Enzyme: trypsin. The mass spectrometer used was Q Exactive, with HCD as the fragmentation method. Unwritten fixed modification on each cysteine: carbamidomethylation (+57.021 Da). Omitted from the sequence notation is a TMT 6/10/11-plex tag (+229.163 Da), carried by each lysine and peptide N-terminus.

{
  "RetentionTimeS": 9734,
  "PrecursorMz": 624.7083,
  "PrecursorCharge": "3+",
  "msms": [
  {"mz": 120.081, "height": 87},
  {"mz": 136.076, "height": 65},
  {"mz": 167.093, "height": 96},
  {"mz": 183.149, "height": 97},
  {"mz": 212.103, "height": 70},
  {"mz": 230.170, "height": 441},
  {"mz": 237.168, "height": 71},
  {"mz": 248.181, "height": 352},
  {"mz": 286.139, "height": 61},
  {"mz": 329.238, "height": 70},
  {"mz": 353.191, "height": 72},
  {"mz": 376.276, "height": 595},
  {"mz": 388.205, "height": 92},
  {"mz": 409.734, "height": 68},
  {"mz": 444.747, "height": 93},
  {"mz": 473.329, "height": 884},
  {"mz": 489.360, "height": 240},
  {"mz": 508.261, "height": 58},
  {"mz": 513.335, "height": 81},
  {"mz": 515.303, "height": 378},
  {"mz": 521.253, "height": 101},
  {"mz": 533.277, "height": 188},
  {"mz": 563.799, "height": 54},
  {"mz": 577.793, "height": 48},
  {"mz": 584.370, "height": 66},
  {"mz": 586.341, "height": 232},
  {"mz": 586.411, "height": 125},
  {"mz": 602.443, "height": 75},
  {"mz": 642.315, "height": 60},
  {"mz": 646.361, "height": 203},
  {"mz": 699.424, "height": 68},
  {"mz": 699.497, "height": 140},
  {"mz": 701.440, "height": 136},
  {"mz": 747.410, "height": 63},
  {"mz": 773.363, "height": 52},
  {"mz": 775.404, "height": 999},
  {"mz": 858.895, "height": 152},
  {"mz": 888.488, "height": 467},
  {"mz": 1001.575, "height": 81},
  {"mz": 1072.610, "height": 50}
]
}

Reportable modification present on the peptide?
No modification to report.

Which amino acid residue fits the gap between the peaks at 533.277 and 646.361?
The match is leucine or isoleucine (L/I): gap 113.084, residue mass 113.084.

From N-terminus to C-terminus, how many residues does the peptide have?
It has 13 residues.

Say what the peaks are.
y1+ +K	376.276
y2+ +P	473.329
y2++	237.168
y3+ +L	586.411
y4+ +D	701.440
b3+ +SSE	533.277
b4+ +I	646.361
b5+ +E	775.404
b6+ +I	888.488
b7+ +L	1001.575
b8+ +A	1072.610
a5+	747.410
AVD internal	286.139
intact tag	230.170

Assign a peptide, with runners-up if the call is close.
{"SSEIEILAVDLPK": "confident, 99%"}